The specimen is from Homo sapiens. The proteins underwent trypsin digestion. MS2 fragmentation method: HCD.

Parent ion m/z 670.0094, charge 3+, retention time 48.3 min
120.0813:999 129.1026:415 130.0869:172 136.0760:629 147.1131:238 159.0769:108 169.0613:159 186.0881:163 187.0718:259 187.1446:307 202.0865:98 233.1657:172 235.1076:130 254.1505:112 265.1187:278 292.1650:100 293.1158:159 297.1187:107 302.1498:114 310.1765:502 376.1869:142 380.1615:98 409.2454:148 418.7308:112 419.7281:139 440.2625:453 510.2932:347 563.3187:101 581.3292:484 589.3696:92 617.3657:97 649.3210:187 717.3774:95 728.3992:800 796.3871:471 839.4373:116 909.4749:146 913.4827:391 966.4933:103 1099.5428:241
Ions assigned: 147.1131 [y1]; 310.1765 [y2]; 409.2454 [y3]; 510.2932 [y4]; 581.3292 [y5]; 728.3992 [y6]; 913.4827 [y8]; 1099.5428 [y10]; 293.1158 [b2]; 649.3210 [b5]; 796.3871 [b6]; 909.4749 [b7]; 966.4933 [b8]; 129.1026 [y1-H2O]; 130.0869 [y1-NH3]; 292.1650 [y2-H2O]; 563.3187 [y5-H2O]; 839.4373 [y7-NH3]; 419.7281 [y7-H2O++]; 265.1187 [a2]; 159.0769 [internal GE-CO]; 169.0613 [internal GE-H2O]; 186.0881 [internal GQ]; 187.0718 [internal GE]; 376.1869 [internal LDF]; 120.0813 [immonium F]; 136.0760 [immonium Y]
Match: YEKLDFLGEGQFATVYK
Certainty: 0.99
Competing matches: -
Modifications: none; Chemical formula: C95H138N20O28; Monoisotopic mass: 2006.9989 Da; Explained intensity: 80%; Bond coverage: 12 of 16; Protein match: Cyclin-dependent kinase 7 (CDK7, P50613); Location: 12-28; Protein's organism: Homo sapiens; Order taken from the database: Y1-E2, K3-D5, G10-Q11